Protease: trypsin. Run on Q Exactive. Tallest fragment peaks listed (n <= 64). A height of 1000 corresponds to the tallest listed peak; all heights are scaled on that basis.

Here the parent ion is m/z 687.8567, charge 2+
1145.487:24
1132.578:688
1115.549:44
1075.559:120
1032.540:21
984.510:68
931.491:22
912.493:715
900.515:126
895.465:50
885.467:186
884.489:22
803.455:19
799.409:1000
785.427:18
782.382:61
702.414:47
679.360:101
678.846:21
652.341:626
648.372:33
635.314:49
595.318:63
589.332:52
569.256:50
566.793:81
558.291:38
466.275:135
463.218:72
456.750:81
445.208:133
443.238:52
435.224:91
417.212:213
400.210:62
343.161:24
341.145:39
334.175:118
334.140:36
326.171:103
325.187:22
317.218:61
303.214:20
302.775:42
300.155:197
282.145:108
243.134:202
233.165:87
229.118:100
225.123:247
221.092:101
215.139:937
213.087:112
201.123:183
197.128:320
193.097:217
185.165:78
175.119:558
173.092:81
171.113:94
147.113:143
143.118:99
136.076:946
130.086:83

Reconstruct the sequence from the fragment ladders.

Precursor m/z 687.8567, charge 2+, neutral mass 1373.699 Da.

y series read C-terminus first; origin at water plus a proton (19.018):
y1 175.119: +156.101 = R
y2 303.214: +128.095 = K
y3 466.275: +163.061 = Y
y4 595.318: +129.043 = a gap consistent with E
y5 652.341: +57.023 = G
y6 799.409: +147.068 = F
y7 912.493: +113.084 = L/I
y8 1075.559: +163.066 = Y
y9 1132.578: +57.019 = G
Remaining mass between the last y ion and MH+: 242.13 = a gap that may be E + L/I, or K + N (this step gives no order)

b ions, from the N-terminus, starting at a proton (1.007):
b2 243.134: +242.127 = a gap that may be E + L/I, or K + N (this step gives no order)
b3 300.155: +57.021 = G
b4 463.218: +163.063 = Y

Reading, N- to C-terminus: <242.127>GYLFG<129.043>YKR (unresolved stretches are given as masses). L = Leu or Ile.

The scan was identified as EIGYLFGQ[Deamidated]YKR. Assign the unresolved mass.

The gap of 242.127 is EI, calculated 242.127.
The gap of 129.043 is Q[Deamidated], calculated 129.043.
Total: 1373.698 Da calculated, 1373.699 Da from the precursor.

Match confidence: very high, 99%
Explained peaks: 136.076 = imm. Y | 143.118 = int. IG-28 | 171.113 = int. IG | 175.119 = y(1) | 193.097 = int. GY-28 | 215.139 = a(2) | 221.092 = int. GY | 225.123 = b(2)-18 | 243.134 = b(2) | 282.145 = b(3)-18 | 300.155 = b(3) | 303.214 = y(2) | 334.140 = int. FGQ[Deamidated] | 334.175 = int. IGY | 400.210 = y(6)(2+) | 435.224 = a(4) | 445.208 = b(4)-18 | 456.750 = y(7)(2+) | 463.218 = b(4) | 466.275 = y(3) | 558.291 = b(5)-18 | 566.793 = y(9)(2+) | 595.318 = y(4) | 635.314 = y(5)-17 | 652.341 = y(5) | 678.846 = prec-18(2+) | 782.382 = y(6)-17 | 799.409 = y(6) | 895.465 = y(7)-17 | 912.493 = y(7) | 1075.559 = y(8) | 1115.549 = y(9)-17 | 1132.578 = y(9)